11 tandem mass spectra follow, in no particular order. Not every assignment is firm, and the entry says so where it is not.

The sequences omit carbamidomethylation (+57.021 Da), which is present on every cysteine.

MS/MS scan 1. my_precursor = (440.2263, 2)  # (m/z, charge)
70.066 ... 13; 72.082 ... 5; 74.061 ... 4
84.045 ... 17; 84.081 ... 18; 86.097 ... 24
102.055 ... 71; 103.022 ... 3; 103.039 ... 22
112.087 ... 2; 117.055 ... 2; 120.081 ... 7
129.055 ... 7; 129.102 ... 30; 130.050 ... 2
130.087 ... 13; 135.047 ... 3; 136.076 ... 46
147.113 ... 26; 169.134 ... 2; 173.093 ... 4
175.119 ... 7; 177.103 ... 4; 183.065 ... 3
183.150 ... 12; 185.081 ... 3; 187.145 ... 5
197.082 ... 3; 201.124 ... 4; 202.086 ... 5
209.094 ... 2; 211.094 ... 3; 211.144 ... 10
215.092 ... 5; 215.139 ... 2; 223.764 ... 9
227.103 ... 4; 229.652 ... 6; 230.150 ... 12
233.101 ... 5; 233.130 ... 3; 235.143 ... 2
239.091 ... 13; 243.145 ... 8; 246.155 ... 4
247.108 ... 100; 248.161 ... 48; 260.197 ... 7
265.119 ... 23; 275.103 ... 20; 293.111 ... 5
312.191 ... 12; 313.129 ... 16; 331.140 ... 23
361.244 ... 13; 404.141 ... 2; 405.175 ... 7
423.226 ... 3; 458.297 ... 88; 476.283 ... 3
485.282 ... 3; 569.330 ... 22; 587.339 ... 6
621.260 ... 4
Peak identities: y1 147.113, y2 248.161, y3 361.244, y4 458.297, y4^2 229.652, y5 587.339, b2 293.111, y1-18 129.102, y1-17 130.087, y2-18 230.150, y5-18 569.330, b2-18 275.103, b3-18 404.141, a1 102.055, a2 265.119, internal-PL-28 183.150, internal-LT-28 187.145, internal-EP-18 209.094, internal-PL 211.144, internal-LT 215.139, internal-EP 227.103, internal-PLT 312.191, imm(P) 70.066, imm(T) 74.061, imm(E-18) 84.045, imm(K-17) 84.081, imm(L/I) 86.097, imm(Y) 136.076
Possible sequences:
1. EYEPLTK - fairly high

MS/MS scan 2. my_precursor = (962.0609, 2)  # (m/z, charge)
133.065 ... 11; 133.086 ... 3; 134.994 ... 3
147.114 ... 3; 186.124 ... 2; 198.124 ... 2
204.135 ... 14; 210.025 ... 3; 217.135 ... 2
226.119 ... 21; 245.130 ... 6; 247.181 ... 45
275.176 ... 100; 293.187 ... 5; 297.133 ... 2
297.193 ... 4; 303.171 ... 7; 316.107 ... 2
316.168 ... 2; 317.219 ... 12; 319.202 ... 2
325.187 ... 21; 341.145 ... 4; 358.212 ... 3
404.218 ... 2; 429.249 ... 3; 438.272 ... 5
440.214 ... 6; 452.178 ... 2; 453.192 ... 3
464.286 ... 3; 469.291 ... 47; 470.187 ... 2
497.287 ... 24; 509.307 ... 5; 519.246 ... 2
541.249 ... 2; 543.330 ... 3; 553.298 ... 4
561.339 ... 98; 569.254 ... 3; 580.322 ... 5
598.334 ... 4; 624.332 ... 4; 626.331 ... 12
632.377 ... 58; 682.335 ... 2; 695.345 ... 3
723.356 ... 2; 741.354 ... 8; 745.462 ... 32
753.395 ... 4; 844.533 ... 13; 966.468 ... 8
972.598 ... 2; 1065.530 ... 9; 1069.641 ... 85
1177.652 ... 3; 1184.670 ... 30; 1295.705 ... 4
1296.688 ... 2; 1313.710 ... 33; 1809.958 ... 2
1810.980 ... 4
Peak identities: none
Possible sequences: no reliable match

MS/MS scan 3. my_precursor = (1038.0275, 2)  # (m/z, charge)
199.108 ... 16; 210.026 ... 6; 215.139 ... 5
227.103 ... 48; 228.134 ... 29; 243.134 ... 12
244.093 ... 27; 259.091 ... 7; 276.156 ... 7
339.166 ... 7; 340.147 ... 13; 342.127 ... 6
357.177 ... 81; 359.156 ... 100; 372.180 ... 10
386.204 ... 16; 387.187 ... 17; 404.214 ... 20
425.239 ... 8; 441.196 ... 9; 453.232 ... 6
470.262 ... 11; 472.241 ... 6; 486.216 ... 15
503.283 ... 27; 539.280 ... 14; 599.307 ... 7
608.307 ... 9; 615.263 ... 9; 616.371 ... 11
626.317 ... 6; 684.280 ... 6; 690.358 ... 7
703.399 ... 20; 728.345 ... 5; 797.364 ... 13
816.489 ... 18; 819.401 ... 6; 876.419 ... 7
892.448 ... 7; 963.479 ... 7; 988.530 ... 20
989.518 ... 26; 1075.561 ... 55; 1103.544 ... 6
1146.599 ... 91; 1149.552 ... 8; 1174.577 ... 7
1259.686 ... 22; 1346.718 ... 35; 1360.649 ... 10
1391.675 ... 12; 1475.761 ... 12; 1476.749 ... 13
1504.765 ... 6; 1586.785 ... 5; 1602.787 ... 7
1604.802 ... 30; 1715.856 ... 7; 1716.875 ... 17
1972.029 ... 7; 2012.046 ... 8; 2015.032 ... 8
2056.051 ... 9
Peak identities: none
Possible sequences: unassigned

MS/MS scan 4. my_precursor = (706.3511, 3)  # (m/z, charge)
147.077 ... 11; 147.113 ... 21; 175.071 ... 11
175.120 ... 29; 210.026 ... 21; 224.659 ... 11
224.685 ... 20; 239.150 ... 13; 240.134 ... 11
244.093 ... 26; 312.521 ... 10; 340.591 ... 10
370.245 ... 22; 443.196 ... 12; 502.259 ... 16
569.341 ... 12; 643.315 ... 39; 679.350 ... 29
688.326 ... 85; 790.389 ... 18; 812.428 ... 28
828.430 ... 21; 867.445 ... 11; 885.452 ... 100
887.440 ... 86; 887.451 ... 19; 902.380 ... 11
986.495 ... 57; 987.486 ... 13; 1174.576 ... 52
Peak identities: y1 147.113, y8 828.430, y9 885.452, y10 986.495, y12 1174.576, b3 370.245, b5 569.341, b7 812.428, y9-18 867.445, b2-18 239.150, b2-17 240.134, internal-QD 244.093
Possible sequences:
1. KQLAQDQMSTTGSNSAGHKK - fairly high

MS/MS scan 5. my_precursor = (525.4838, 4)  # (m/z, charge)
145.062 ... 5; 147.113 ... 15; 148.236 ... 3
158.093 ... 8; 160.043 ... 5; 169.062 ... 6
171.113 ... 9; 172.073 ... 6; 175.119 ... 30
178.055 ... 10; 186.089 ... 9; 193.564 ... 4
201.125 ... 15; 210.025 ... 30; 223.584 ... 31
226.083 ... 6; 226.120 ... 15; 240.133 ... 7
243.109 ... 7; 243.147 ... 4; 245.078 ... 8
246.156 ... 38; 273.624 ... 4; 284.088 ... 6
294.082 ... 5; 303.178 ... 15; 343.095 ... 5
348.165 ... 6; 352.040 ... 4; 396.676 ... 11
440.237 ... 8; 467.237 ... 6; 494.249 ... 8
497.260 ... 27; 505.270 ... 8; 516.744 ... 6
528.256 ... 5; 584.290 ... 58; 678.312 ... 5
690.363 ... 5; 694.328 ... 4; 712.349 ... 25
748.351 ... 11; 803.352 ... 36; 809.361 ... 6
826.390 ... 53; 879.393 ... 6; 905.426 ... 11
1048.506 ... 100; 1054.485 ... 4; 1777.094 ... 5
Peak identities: y1 175.119, y2 303.178, y3 440.237, y4 497.260, y5 584.290, y6 712.349, y7 826.390, b2 186.089, y6-17^2 348.165, y7-17 809.361, b2-17 169.062, a2 158.093
Possible sequences:
1. ANKDGDGSGNEDINQSGHQR - fairly high

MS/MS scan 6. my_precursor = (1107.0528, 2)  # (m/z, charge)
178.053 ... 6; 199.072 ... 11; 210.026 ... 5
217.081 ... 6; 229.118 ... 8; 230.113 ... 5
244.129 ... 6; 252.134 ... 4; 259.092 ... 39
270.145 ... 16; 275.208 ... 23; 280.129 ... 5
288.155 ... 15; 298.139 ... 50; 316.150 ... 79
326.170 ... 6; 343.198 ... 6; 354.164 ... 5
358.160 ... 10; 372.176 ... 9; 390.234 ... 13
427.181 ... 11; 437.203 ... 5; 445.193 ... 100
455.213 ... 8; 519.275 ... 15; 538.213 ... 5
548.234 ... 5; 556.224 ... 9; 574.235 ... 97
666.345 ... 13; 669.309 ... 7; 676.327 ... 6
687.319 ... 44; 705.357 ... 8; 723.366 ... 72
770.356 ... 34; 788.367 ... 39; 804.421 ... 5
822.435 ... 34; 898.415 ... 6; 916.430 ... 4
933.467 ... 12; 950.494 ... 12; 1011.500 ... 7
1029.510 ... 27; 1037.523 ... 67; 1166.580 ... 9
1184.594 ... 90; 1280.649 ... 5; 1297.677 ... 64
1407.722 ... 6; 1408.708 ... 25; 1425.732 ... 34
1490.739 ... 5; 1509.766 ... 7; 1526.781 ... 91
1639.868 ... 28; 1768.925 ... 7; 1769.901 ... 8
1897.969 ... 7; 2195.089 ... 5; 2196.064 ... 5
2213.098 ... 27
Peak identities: y2 275.208, y3 390.234, y4 519.275, y5 666.345, y6 723.366, y7 822.435, y8 950.494, y9 1037.523, y10 1184.594, y11 1297.677, y12 1425.732, y13 1526.781, y14 1639.868, y15 1768.925, y16 1897.969, b2 217.081, b3 316.150, b4 445.193, b5 574.235, b6 687.319, b7 788.367, b8 916.430, b9 1029.510, b13 1490.739, y6-18 705.357, y7-18 804.421, y8-17 933.467, y10-18 1166.580, y11-17 1280.649, y12-18 1407.722, y12-17 1408.708, y13-17 1509.766, b2-18 199.072, b3-18 298.139, b4-18 427.181, b5-18 556.224, b6-18 669.309, b7-18 770.356, b8-18 898.415, b9-18 1011.500, a3 288.155, parent 2213.098, internal-VE 229.118, internal-TQ 230.113, internal-DK 244.129, internal-EE 259.092, internal-LTQ 343.198, internal-EEL-18 354.164, internal-VEE 358.160, internal-EEL 372.176
Possible sequences:
1. [Acetyl]-SSVEELTQLFSQVGFEDKK - high

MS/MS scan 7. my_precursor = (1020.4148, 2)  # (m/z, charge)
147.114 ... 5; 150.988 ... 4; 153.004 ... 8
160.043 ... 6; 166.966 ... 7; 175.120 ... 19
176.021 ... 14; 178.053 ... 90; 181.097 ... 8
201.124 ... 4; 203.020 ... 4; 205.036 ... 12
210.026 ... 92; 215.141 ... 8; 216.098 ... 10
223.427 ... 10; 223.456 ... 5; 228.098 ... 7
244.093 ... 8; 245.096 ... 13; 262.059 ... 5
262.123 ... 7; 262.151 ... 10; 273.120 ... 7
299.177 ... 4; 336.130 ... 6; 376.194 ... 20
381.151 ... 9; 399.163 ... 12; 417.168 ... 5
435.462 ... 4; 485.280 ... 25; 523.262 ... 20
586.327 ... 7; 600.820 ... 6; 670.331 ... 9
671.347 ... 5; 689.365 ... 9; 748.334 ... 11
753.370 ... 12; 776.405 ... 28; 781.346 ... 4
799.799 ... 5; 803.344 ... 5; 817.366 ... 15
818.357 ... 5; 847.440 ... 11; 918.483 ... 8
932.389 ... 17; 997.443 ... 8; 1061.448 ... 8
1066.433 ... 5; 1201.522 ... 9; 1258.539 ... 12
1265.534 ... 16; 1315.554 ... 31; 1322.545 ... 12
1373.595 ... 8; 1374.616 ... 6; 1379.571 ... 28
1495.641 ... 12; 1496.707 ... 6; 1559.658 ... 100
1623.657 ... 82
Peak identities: y1 175.120, y2 262.151, y3 376.194, y4 523.262, y5 670.331, y6 817.366, y7 932.389, y10 1265.534, y11 1322.545, y12 1379.571, y14 1623.657, b3 216.098, b4 273.120, y6-64 753.370, y8-64 997.443, y10-64 1201.522, y14-64 1559.658, b6-18 399.163
Possible sequences:
1. GSAGGSPM[Oxidation]GGGFEDM[Oxidation]FFNSR - high

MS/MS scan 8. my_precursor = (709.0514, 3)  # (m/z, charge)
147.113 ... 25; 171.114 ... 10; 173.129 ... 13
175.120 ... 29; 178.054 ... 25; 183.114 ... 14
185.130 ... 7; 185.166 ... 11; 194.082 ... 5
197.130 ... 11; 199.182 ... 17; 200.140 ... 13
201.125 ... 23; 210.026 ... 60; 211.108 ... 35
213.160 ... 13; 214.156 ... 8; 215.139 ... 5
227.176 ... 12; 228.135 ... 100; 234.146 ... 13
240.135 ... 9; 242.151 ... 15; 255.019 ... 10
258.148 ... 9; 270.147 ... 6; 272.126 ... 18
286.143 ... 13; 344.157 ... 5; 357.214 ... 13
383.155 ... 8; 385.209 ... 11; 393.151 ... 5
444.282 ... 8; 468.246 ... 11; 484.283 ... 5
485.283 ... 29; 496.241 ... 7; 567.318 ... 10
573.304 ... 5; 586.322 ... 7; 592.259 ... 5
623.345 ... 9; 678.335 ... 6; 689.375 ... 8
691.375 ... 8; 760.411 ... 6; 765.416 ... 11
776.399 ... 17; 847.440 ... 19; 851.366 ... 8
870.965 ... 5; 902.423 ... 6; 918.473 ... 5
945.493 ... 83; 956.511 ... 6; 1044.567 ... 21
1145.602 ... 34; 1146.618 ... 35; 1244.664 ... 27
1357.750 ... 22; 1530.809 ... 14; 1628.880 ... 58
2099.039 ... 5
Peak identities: none
Possible sequences: no peptide assigned

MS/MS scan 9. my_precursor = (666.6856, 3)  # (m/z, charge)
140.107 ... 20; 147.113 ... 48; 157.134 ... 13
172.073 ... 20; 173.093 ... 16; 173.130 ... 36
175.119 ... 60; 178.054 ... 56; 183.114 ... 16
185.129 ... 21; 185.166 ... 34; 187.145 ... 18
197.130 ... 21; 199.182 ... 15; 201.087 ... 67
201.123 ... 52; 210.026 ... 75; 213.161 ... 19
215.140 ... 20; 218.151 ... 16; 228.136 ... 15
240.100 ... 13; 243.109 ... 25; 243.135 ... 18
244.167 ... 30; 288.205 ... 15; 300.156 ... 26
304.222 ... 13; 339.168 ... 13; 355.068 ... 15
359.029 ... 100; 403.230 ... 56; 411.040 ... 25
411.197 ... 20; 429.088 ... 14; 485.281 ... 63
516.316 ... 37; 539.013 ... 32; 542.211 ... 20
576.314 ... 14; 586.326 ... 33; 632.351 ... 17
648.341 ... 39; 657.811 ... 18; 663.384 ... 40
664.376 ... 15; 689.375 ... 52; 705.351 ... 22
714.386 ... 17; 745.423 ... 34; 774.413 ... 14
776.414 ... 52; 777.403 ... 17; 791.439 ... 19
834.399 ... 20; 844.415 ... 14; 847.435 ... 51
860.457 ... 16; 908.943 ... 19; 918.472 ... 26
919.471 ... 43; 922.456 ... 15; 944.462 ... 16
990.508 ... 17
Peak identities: y1 147.113, y2 244.167, y6 745.423, y7 860.457, b2 201.087, b3 300.156, a2 173.093
Possible sequences:
1. AEVIIETDGPIDPFKEPK - medium

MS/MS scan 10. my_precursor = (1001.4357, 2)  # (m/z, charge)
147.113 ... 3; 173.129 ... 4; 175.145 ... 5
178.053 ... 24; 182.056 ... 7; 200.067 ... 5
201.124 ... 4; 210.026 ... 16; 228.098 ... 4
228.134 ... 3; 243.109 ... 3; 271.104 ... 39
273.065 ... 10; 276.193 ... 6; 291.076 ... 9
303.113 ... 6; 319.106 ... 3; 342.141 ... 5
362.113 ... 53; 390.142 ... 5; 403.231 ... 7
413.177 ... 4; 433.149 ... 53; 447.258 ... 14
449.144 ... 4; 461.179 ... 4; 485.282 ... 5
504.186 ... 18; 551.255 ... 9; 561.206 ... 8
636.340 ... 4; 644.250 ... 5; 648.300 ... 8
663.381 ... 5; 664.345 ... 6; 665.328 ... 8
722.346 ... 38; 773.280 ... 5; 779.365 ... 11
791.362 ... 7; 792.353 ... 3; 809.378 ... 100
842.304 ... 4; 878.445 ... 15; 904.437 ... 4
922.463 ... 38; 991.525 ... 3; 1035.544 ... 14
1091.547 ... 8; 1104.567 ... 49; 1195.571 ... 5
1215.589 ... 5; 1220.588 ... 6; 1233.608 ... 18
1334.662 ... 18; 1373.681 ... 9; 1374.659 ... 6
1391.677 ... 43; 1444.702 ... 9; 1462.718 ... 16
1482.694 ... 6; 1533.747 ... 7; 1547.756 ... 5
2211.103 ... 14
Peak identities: none
Possible sequences: unassigned

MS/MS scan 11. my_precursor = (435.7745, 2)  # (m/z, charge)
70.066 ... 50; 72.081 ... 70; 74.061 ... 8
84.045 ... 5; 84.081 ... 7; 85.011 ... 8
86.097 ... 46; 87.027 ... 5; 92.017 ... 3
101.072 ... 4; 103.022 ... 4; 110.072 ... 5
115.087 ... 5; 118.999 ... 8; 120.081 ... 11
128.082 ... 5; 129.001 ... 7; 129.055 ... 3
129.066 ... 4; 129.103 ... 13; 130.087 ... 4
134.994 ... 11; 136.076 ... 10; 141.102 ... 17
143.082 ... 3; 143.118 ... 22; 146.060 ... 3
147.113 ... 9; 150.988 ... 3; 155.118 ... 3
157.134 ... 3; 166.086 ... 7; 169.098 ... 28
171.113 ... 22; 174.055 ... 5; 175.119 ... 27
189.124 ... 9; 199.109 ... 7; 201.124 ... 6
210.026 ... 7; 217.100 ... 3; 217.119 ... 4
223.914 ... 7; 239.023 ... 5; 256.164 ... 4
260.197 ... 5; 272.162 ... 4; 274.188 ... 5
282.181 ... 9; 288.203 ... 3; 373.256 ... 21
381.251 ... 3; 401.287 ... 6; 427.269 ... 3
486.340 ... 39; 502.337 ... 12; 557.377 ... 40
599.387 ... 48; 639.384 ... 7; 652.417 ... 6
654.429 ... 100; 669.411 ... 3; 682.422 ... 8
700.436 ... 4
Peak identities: y1 175.119, y2 288.203, y3 401.287, y4 502.337, y5 599.387, y6 700.436, b2 171.113, b3 272.162, y6-18 682.422, a2 143.118, imm(P) 70.066, imm(T) 74.061, imm(L/I) 86.097
Possible sequences:
1. GLTPTILR - fairly high

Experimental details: Species listed for the study: Chlamydomonas reinhardtii and Saccharomyces cerevisiae. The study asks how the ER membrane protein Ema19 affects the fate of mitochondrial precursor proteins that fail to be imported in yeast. The proteins had been digested by trypsin. The mass spectrometer was Q Exactive HF. Processing: isotope clusters collapsed and converted to charge 1; other peaks left as measured.